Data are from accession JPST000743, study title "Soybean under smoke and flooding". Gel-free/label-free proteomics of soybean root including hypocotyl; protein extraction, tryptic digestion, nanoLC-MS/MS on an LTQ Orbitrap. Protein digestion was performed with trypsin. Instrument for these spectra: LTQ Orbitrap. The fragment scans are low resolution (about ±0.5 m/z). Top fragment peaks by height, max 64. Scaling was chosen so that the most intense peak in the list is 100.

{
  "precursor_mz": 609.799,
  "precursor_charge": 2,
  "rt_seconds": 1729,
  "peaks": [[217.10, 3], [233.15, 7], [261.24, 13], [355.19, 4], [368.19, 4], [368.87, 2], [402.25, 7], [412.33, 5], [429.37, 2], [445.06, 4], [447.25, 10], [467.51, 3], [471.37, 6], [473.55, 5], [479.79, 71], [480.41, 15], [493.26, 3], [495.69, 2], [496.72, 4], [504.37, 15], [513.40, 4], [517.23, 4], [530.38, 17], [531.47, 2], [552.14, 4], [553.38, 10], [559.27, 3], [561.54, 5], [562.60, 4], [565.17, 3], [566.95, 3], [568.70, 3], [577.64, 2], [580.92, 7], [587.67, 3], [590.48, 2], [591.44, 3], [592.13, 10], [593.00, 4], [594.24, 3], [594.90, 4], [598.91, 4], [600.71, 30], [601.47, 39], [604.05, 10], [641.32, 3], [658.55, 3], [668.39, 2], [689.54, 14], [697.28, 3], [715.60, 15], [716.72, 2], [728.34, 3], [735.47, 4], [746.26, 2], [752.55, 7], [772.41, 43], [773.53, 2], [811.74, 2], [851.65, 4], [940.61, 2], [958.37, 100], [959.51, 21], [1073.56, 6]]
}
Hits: {"IFWGGQGPNDK": 0.85, "LFWGGQGPNDK": 0.10}
Mods: none; Monoisotopic mass: 1217.5829 Da; Bonds covered: 6 of 10; Neutral mass: 1217.583 Da; Order taken from the database: G7-K11
Peak assignments (top candidate): 530.38 y(5), 658.55 y(6), 715.60 y(7), 772.41 y(8), 958.37 y(9), 479.79 y(9)++, 553.38 y(10)++, 261.24 b(2), 447.25 b(3), 504.37 b(4), 561.54 b(5), 689.54 b(6), 513.40 y(5)-NH3, 641.32 y(6)-NH3, 429.37 b(3)-H2O, 233.15 a(2), 600.71 parent-H2O++, 531.47 y(5) M+1, 716.72 y(7) M+1, 773.53 y(8) M+1, 959.51 y(9) M+1